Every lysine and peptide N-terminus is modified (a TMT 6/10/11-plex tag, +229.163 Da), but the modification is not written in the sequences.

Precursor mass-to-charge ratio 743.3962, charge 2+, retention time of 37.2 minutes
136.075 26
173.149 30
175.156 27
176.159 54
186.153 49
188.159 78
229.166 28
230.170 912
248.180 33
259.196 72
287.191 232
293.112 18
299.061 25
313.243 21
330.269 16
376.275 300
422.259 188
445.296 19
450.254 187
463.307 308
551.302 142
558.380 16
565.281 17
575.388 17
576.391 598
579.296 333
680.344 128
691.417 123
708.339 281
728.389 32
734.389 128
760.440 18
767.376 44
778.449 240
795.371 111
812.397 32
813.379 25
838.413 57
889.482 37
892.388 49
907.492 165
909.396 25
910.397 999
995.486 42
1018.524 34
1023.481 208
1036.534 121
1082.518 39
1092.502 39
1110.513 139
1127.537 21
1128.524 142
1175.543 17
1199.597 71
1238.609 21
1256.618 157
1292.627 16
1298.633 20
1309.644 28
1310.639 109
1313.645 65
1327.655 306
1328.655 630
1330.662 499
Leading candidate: GYEESDLSK
P(correct): 99%
Mods: only the fixed ones | Formula: C59[13C]8H106N12[15N]2O23 | Calculated mass: 1484.7764 Da | Matched intensity: 71% | Backbone bonds with an ion: 8 of 8 | Organism: Drosophila melanogaster | Order not shown by the fragments: none
Annotation:
136.075 26 Imm-Y
173.149 30 ?
175.156 27 ?
176.159 54 ?
186.153 49 ?
188.159 78 ?
229.166 28 ?
230.170 912 intact tag
248.180 33 ?
259.196 72 a1
287.191 232 b1
293.112 18 internal YE
299.061 25 ?
313.243 21 ?
330.269 16 ?
376.275 300 y1
422.259 188 a2
445.296 19 y2-H2O
450.254 187 b2
463.307 308 y2
551.302 142 a3
558.380 16 y3-H2O
565.281 17 ?
575.388 17 ?
576.391 598 y3
579.296 333 b3
680.344 128 a4
691.417 123 y4
708.339 281 b4
728.389 32 ?
734.389 128 parent-H2O++
760.440 18 y5-H2O
767.376 44 a5
778.449 240 y5
795.371 111 b5
812.397 32 ?
813.379 25 ?
838.413 57 ?
889.482 37 y6-H2O
892.388 49 b6-H2O
907.492 165 y6
909.396 25 ?
910.397 999 b6
995.486 42 a7
1018.524 34 y7-H2O
1023.481 208 b7
1036.534 121 y7
1082.518 39 a8
1092.502 39 b8-H2O
1110.513 139 b8
1127.537 21 ?
1128.524 142 ?
1175.543 17 ?
1199.597 71 y8
1238.609 21 ?
1256.618 157 ?
1292.627 16 ?
1298.633 20 ?
1309.644 28 ?
1310.639 109 ?
1313.645 65 ?
1327.655 306 ?
1328.655 630 ?
1330.662 499 ?

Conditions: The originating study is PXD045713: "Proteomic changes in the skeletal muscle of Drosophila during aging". The sample comes from Drosophila melanogaster. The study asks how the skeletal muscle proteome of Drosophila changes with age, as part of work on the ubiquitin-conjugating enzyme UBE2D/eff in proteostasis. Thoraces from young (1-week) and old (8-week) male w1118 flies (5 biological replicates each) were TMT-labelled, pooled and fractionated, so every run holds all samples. Recorded for this sample: run type: fraction series; strain: w1118; material: thorax (skeletal muscle), male; mixed conditions: age 1 week and 8 weeks; fraction: 1. Digestion: trypsin. MS2 spectra: HCD, acquired on Orbitrap Fusion.